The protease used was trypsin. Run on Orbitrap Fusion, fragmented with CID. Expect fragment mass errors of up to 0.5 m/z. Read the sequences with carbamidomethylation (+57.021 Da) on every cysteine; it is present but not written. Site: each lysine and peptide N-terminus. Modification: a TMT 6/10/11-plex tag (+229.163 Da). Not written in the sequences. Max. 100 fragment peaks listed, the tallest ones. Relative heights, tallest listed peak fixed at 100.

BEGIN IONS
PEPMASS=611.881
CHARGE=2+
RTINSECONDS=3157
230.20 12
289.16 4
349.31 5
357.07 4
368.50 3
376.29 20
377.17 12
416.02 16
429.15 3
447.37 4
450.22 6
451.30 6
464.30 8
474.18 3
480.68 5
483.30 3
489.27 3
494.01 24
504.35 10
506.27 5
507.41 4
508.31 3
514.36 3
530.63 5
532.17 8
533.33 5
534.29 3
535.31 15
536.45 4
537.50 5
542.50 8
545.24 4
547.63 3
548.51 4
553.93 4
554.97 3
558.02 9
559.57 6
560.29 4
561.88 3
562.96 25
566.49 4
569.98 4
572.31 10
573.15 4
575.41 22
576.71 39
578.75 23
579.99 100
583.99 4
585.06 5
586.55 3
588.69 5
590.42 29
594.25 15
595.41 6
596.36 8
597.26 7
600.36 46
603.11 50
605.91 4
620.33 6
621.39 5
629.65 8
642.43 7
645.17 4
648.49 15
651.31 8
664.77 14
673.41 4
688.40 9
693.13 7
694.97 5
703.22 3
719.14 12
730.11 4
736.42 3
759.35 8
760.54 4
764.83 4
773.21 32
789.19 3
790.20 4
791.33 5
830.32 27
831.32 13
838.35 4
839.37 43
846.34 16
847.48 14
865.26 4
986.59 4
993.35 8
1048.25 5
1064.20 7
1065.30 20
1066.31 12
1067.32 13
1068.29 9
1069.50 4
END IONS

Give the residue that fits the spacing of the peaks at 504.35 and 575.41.
Measured gap 71.06 versus residue mass 71.04: a match to alanine (A).

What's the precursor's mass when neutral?
1221.747 Da, from (m/z − 1.00728) × 2.

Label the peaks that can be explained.
y1 +K	376.29
y2 +Q	504.35
y3 +A	575.41
y4 +I	688.40
b2 +FS	464.30
b3 +A	535.31
b4 +I	648.49
a1	349.31
p-H2O 2+	603.11
b3 13C	536.45

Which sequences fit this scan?
1. FSAIAQK 99%

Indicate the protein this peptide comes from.
Kinesin-like protein KIF20B (KIF20B, Q96Q89), residues 472 to 478.

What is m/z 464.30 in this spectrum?
m/z 464.30 is assigned as b2, that is, the first 2 residues (FS), charge 1+.